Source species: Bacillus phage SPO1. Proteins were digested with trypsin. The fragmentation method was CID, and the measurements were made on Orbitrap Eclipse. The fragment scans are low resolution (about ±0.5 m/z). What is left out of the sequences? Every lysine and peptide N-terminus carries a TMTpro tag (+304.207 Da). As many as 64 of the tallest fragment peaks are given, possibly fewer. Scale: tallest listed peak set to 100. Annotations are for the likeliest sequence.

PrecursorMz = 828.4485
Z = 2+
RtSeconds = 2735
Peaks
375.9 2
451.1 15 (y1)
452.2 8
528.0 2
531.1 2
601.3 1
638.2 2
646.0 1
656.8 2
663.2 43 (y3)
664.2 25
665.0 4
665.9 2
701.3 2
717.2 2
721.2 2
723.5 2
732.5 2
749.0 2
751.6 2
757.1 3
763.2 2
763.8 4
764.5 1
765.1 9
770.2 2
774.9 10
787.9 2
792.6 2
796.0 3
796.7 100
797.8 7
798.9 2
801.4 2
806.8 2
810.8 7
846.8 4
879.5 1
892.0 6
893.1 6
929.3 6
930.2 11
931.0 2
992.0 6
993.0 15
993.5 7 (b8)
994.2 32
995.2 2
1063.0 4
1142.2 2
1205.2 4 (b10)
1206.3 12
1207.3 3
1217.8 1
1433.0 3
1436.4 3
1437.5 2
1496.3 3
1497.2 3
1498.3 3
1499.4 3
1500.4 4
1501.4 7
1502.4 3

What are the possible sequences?
AM(ox)AAVGGDPDK
Probability: 95%
Other possibilities: none in contention

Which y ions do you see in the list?
y1 and y3.

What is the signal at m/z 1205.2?
m/z 1205.2 is assigned as b10, that is, the first 10 residues (AMAAVGGDPD), charge 1+.

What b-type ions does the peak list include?
b8 and b10.